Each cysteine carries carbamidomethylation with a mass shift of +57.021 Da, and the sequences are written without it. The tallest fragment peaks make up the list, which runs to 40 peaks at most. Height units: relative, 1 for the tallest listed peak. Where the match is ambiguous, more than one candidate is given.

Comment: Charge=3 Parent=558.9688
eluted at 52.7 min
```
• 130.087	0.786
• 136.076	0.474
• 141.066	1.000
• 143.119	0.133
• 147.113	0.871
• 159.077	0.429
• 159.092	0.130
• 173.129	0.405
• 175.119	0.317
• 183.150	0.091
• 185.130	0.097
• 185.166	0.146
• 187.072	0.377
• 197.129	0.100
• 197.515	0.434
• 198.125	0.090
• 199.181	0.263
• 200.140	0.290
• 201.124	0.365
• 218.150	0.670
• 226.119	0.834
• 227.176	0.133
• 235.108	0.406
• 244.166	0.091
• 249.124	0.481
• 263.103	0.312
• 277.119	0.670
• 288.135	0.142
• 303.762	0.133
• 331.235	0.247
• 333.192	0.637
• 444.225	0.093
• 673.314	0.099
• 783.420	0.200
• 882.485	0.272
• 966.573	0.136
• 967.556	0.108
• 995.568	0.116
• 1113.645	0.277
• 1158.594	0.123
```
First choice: ADFEVFGPREPVLAK
Probability: 0.90
PTMs: none
Calculated monoisotopic mass: 1673.8777 Da
Mass error: +4.1 ppm
Bonds covered: 6 of 14
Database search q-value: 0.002
Protein match: Ig-like domain-containing protein (LOC100061707, A0A3Q2GX00)
Position in protein: 35-49
Observed mass: 1673.885 Da
Order taken from the database: A1-D2, F3-V5, G7-V12
Assigned peaks: {"y1-17": 130.087, "y1": 147.113, "a2": 159.077, "b2": 187.072, "y2-18": 200.140, "y2-17": 201.124, "y2": 218.150, "y3": 331.235, "y9": 966.573, "y10": 1113.645}

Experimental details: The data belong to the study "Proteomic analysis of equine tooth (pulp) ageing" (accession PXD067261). Derived from Equus caballus. Sample conditions: material: dental pulp of cheek tooth; extract: guanidine hydrochloride extract. The digesting enzyme was trypsin. The data come from Q Exactive HF.